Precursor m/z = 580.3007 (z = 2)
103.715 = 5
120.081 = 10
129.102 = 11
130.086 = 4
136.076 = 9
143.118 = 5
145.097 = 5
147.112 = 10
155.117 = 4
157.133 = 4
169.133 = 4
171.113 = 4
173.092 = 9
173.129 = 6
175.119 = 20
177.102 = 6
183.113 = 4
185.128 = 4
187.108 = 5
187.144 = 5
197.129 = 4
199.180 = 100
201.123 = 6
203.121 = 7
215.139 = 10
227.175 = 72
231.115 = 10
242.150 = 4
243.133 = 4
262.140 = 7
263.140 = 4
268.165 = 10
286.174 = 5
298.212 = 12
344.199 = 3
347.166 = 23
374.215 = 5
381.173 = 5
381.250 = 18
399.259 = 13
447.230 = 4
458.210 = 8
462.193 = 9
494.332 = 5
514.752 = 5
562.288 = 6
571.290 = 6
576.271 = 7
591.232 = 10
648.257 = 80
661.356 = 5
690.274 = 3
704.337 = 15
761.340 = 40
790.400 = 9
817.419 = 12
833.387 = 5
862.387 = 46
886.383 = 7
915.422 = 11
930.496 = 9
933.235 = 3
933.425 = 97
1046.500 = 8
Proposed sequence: LLATIGEN[Deamidated]GDR [99%]
Mods: deamidation on N8
Formula: C48H82N14O19
Theoretical neutral mass: 1158.5881 Da
Explained intensity: 75%
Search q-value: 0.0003
Taxon: Marchantia polymorpha
Annotated peaks:
  143.118 internal IG-CO
  145.097 internal AT-CO
  157.133 internal LA-CO
  171.113 internal IG
  173.092 internal AT
  175.119 y1
  185.128 internal LA
  187.144 internal TI-CO
  197.129 internal TI-H2O
  199.180 a2
  215.139 internal TI
  227.175 b2
  268.165 internal LAT-H2O
  286.174 internal LAT
  298.212 b3
  347.166 y3
  381.173 y7^2
  381.250 b4-H2O
  399.259 b4
  458.210 y9-H2O^2
  462.193 y4
  494.332 b5-H2O
  514.752 y10-H2O^2
  571.290 precursor-H2O^2
  591.232 y5
  648.257 y6
  761.340 y7
  862.387 y8
  915.422 y9-H2O
  933.425 y9
  1046.500 y10

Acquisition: The origin of the sample is Marchantia polymorpha. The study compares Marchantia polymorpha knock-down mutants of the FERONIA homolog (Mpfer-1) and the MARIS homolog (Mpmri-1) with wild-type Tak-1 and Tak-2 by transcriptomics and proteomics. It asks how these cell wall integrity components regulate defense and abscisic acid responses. Experimental condition: run type: fraction series; material: thallus with rhizoids; pooled conditions: Tak-1, Tak-2, Mpfer-1, Mpmri-1; extract: strong cation exchange fractionation; fraction: SCX fraction 6. The proteins were cleaved with trypsin. How were the spectra acquired? On Q Exactive Plus, using HCD.